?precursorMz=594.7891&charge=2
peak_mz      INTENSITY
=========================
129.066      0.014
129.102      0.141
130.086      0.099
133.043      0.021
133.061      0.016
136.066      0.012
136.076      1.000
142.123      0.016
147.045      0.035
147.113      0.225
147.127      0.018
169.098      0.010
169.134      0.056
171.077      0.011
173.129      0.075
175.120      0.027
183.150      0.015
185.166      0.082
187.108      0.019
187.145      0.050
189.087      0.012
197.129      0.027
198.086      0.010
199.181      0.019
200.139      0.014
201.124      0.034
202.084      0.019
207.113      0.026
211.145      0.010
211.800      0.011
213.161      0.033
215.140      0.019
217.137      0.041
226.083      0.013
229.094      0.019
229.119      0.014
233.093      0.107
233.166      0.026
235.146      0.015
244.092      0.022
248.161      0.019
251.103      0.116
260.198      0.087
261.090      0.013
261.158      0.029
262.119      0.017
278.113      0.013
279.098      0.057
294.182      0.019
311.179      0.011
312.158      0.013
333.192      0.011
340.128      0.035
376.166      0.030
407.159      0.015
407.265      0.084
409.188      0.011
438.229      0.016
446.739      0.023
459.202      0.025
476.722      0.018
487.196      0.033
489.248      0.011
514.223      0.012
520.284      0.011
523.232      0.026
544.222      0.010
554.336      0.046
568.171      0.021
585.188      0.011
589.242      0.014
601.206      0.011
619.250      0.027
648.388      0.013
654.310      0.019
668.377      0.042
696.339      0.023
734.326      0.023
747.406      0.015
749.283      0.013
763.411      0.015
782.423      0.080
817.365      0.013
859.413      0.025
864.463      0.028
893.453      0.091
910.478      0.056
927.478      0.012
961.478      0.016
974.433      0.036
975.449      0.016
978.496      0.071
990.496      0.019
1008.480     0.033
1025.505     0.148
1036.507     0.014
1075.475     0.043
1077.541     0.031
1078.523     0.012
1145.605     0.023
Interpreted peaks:
y(1): 147.113
y(2): 260.198
y(3): 407.265
y(4): 554.336
y(5): 668.377
y(6): 782.423
y(7): 910.478
y(8): 1025.505
b(2): 279.098
b(3): 407.159
y(1)-H2O: 129.102
y(1)-NH3: 130.086
y(7)-NH3: 893.453
y(8)-NH3: 1008.480
b(2)-H2O: 261.090
a(2): 251.103
int(NN): 229.094
int(DQ): 244.092
int(NF): 262.119
int(NNF): 376.166
int(NFF): 409.188
int(NNFF): 523.232
imm. Y: 136.076
What it could be: {"YDQNNFFLK": "99%"}
PTMs: none
Monoisotopic mass: 1187.5611 Da
Precursor error: +2.1 ppm
Intensity explained: 58%
Bond coverage: 8 of 8
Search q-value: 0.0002
Observed mass: 1187.564 Da
Order not shown by the fragments: none

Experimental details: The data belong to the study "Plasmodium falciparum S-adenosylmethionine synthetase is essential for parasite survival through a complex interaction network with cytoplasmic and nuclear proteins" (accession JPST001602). Experimental condition: organism: Plasmodium falciparum; strain: NF54; extract: streptavidin pull-down of biotinylated proteins; method: nanoLC-MS/MS Orbitrap Exploris 480 DDA positive mode. The digesting enzyme was trypsin. The fragments were produced by HCD.